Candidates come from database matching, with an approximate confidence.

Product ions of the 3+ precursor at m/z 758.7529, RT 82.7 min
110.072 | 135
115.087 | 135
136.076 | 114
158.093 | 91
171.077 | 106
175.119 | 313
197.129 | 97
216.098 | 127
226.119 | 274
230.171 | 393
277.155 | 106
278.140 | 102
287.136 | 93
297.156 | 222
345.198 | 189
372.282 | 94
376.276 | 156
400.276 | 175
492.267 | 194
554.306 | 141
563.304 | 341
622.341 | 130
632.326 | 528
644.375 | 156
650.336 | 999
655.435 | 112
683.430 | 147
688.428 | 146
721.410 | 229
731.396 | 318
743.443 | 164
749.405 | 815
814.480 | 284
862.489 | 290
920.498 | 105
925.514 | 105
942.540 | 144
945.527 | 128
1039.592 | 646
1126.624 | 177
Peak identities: 158.093 -> y1-NH3, 175.119 -> y1, 216.098 -> int TN, 226.119 -> int PQ, 230.171 -> cleaved tag, 287.136 -> y2-NH3, 297.156 -> int PQA, 345.198 -> b1, 492.267 -> b2, 563.304 -> b3, 622.341 -> a4, 632.326 -> b4-H2O, 644.375 -> y5, 650.336 -> b4, 721.410 -> a5, 731.396 -> b5-H2O, 743.443 -> y6, 749.405 -> b5, 814.480 -> y7, 862.489 -> b6, 925.514 -> y8-NH3, 942.540 -> y8, 945.527 -> b7-H2O, 1039.592 -> y9, 1126.624 -> y10
Match: [TMT6plex]-DFASVLTNASPQAVNLLER
Match probability: 0.99
Modifications: a TMT 6/10/11-plex tag on the N-terminus | Formula: C97[13C]4H165N26[15N]O32 | Theoretical neutral mass: 2273.2219 Da | Error: +6.6 ppm | Share of listed intensity explained: 80% | Cleavages seen: 13 of 18 | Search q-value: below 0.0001 | Species: Mus musculus | Neutral mass: 2273.237 Da

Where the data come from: Sample species: Mus musculus. Sample conditions: material: skeletal muscle. The protease here was trypsin. Note that the instrument was Q Exactive HF.